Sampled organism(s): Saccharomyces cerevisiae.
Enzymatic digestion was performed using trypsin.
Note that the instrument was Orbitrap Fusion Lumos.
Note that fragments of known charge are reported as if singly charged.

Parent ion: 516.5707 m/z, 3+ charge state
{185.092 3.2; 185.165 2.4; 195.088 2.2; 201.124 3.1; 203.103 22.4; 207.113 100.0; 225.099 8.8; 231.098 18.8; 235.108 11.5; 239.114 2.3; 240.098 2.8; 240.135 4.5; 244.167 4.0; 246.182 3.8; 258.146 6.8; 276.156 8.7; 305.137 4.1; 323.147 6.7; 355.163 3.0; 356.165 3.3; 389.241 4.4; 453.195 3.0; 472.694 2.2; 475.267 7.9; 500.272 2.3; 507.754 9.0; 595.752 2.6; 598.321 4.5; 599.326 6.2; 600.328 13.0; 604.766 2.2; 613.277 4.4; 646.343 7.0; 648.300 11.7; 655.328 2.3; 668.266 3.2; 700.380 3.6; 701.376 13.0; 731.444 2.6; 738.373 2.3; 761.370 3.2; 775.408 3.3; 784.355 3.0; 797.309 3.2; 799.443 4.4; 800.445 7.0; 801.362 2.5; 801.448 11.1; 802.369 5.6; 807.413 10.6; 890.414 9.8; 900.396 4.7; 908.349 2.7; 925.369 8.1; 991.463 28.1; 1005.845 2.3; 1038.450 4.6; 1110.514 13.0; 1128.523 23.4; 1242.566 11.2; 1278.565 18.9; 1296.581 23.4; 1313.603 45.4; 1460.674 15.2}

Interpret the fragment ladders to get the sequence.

With a charge of 3+, the precursor at m/z 516.5707 amounts to 1546.690 Da as a neutral molecule.

y ions, from the C-terminus, starting at water plus a proton (19.018):
y2 276.156: +257.138 = perhaps E + K, or R + T (order unknown)
y3 389.241: +113.085 = L/I
y5 646.343: +257.102 = perhaps A + W, or E + Q (order unknown)
y6 761.370: +115.027 = D
y7 890.414: +129.044 = E
y8 991.463: +101.049 = T
y9 1128.523: +137.060 = H
y10 1242.566: +114.043 = N
y11 1313.603: +71.037 = A
y12 1460.674: +147.071 = F
Subtracting the last y ion from MH+: 87.02 = S

Together the steps give SFANHTED<257.102>L<257.138>, with each open stretch written as its mass. Read L as L or I.

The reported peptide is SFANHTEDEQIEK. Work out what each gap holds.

EQ weighs 257.101, for the gap of 257.102.
EK weighs 257.138, for the gap of 257.138.
Total: 1546.690 Da calculated, 1546.690 Da from the precursor.

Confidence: 0.99
Peak assignments:
a_2: 207.113
y_11: 1313.603
y_8: 991.463
y_9: 1128.523
y_11-NH3: 1296.581
int. TE-CO: 203.103
int. TE: 231.098
y_12: 1460.674
y_9-H2O: 1110.514
y_11-H2O++: 648.300
b_2: 235.108
y_10: 1242.566
y_7: 890.414
y_2: 276.156
y_5: 646.343
y_2-H2O: 258.146
int. ANH: 323.147
y_3: 389.241
y_10-NH3++: 613.277
y_6: 761.370
y_4-NH3: 500.272
int. HT: 239.114